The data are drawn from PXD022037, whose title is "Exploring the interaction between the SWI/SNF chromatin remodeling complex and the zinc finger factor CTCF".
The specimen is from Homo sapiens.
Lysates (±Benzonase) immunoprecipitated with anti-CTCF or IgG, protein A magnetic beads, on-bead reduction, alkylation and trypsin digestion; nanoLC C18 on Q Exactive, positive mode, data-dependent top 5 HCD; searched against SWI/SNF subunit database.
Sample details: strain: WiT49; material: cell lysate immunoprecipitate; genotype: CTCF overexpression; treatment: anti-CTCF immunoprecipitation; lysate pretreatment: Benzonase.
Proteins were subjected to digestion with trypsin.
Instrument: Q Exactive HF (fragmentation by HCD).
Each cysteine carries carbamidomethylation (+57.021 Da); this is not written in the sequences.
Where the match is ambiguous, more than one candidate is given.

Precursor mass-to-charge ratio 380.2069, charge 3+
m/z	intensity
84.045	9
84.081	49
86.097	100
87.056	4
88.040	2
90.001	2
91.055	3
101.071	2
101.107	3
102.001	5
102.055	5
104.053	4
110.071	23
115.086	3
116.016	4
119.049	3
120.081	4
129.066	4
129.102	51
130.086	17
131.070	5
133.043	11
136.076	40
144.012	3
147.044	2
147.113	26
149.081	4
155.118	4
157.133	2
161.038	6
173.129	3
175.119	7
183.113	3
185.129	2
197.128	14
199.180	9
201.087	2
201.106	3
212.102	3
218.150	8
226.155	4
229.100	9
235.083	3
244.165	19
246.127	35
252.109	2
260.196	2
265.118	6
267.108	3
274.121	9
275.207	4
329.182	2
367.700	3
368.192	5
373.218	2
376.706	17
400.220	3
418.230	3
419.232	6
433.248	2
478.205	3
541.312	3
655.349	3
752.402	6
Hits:
1. CIIPNHEKK (high)
Modifications: only the fixed ones; Explained intensity: 65%; Cleavages seen: 6 of 8; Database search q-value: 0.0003; Protein match: Myosin-9 (MYH9, P35579); Protein's organism: Homo sapiens; Precursor neutral mass: 1137.599 Da
Matched peaks:
84.045	9	immonium E-H2O
84.081	49	immonium K-NH3
86.097	100	immonium L/I
87.056	4	immonium N
88.040	2	?
90.001	2	?
91.055	3	?
101.071	2	?
101.107	3	immonium K
102.001	5	?
102.055	5	immonium E
104.053	4	?
110.071	23	immonium H
115.086	3	?
116.016	4	?
119.049	3	?
120.081	4	?
129.066	4	?
129.102	51	y1-H2O
130.086	17	y1-NH3
131.070	5	?
133.043	11	a1
136.076	40	?
144.012	3	?
147.044	2	?
147.113	26	y1
149.081	4	?
155.118	4	?
157.133	2	?
161.038	6	?
173.129	3	?
175.119	7	?
183.113	3	?
185.129	2	?
197.128	14	?
199.180	9	?
201.087	2	?
201.106	3	?
212.102	3	internal PN
218.150	8	?
226.155	4	?
229.100	9	?
235.083	3	?
244.165	19	?
246.127	35	a2
252.109	2	internal NH
260.196	2	?
265.118	6	?
267.108	3	internal HE
274.121	9	b2
275.207	4	y2
329.182	2	?
367.700	3	y6-H2O++
368.192	5	y6-NH3++
373.218	2	?
376.706	17	y6++
400.220	3	?
418.230	3	?
419.232	6	?
433.248	2	y7++
478.205	3	internal PNHE
541.312	3	y4
655.349	3	y5
752.402	6	y6